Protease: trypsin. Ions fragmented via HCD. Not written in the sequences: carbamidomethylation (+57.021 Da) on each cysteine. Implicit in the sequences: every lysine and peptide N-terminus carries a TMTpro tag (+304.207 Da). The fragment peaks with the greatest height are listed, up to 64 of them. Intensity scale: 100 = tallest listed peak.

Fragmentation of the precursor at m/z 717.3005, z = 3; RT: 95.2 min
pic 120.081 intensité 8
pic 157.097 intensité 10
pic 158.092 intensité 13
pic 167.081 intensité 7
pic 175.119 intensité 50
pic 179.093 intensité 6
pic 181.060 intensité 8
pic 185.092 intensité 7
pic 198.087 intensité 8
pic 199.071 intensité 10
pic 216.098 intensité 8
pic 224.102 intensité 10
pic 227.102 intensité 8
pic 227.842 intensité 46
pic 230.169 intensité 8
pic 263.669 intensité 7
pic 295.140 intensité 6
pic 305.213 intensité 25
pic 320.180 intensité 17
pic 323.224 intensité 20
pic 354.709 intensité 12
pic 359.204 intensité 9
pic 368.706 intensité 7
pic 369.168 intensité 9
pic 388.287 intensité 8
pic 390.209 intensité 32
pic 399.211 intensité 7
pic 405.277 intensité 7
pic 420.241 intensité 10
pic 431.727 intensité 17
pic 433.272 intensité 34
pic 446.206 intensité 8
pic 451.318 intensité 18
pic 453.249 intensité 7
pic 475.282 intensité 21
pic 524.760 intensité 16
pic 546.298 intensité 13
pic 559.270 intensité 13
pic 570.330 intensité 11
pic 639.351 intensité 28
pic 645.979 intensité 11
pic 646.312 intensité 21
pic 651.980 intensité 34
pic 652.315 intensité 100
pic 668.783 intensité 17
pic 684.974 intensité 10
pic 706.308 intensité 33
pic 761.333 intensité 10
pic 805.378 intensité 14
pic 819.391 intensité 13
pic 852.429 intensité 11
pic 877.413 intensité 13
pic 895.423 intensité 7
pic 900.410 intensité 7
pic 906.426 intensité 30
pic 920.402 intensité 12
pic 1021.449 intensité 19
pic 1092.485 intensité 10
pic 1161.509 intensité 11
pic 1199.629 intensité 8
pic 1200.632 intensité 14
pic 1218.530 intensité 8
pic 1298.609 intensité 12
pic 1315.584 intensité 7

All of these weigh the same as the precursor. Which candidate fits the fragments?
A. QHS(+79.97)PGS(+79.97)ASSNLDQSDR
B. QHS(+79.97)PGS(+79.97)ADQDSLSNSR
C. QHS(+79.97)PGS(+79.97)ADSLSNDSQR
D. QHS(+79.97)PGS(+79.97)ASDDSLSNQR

The answer is C.

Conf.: 99%
Ions assigned:
158.092,y1-NH3+
175.119,y1+
305.213,intact tag
320.180,b3-H3PO4++
368.706,b4-H3PO4++
369.168,b3++
390.209,y3+
405.277,a1+
433.272,b1+
446.206,b5++
570.330,b2+
639.351,b3-H3PO4+
706.308,y6+
819.391,y7+
906.426,y8+
1021.449,y9+
1092.485,y10+
1161.509,y11-H3PO4+
1218.530,y12-H3PO4+
1315.584,y13-H3PO4+